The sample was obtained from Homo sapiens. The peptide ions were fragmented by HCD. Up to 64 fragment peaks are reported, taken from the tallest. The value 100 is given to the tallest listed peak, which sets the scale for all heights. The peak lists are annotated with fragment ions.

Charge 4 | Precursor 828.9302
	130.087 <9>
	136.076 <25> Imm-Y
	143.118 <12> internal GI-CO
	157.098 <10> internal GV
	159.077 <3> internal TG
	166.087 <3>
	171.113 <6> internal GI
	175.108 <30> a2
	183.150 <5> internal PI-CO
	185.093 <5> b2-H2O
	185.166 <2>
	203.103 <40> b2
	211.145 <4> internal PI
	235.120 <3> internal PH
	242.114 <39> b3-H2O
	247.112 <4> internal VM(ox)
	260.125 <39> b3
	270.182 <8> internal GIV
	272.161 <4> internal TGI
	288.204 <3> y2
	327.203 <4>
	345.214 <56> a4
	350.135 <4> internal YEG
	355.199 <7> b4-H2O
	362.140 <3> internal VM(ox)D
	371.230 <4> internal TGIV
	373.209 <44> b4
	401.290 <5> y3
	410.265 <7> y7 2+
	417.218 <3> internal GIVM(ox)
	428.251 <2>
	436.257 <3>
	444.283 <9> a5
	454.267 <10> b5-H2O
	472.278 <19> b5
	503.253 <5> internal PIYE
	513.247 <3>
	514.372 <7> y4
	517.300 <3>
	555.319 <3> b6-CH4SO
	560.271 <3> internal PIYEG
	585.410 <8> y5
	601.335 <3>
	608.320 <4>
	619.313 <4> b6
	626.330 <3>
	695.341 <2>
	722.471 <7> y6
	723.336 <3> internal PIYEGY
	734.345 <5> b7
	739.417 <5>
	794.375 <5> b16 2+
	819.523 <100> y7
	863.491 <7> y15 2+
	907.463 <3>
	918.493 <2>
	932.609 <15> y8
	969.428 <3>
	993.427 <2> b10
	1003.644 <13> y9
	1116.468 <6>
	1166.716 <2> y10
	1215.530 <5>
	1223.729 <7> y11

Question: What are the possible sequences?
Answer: TTGIVM(ox)DSGDGVTHTVPIYEGYALPHAILRL (very high)

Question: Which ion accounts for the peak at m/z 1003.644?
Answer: The ion observed at m/z 1003.644 is y9. It represents the last 9 residues (ALPHAILRL), charge 1+.